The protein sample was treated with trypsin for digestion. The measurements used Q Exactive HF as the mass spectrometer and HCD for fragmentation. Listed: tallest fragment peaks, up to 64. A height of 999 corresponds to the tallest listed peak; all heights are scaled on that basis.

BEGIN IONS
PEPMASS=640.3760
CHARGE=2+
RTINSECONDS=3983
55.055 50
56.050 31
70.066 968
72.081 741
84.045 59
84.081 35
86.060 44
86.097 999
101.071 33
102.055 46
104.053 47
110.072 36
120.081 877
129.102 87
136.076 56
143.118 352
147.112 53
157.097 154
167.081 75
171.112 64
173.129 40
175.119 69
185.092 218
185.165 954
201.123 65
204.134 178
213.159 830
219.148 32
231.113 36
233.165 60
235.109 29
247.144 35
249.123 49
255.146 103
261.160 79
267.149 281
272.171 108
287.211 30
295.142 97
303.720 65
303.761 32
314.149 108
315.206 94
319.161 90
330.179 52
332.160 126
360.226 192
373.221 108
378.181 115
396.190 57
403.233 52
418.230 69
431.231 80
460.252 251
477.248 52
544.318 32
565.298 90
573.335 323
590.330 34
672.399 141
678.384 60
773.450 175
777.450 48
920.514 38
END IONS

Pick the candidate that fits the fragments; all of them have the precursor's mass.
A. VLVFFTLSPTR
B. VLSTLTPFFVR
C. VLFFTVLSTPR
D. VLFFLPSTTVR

Pick C, VLFFTVLSTPR.

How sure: confident, 99%
Assigned peaks: 175.119 (y1), 272.171 (y2), 373.221 (y3), 460.252 (y4), 573.335 (y5), 672.399 (y6), 773.450 (y7), 920.514 (y8), 213.159 (b2), 360.226 (b3), 255.146 (y2-NH3), 590.330 (b5-H2O), 185.165 (a2), 173.129 (int TV-CO), 201.123 (int TV), 231.113 (int FT-H2O), 233.165 (int LF-CO), 249.123 (int FT), 261.160 (int LF), 267.149 (int FF-CO), 295.142 (int FF), 378.181 (int FFT-H2O), 396.190 (int FFT), 70.066 (P immonium), 72.081 (V immonium), 86.097 (L/I immonium), 120.081 (F immonium)